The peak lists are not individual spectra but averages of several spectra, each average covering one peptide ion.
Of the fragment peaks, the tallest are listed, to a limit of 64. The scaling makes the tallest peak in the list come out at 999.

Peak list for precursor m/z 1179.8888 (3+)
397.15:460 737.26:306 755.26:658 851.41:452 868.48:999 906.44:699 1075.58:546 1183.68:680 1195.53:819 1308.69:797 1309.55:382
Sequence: MLQEHDNPFTLYPYDTNYLIYTQTSDLNK
How sure: 0.60
Next best: another sequence or form 0.40
Assigned peaks: 906.44 [y8], 868.48 [b7], 737.26 [b6-17], 851.41 [b7-17], 1195.53 [b10-18], 1308.69 [b11-18], 1309.55 [b11-18 iso1]

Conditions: Organism: Escherichia coli. Fragment ions were generated by HCD. Fragment masses are of low resolution, good to about 0.5 m/z.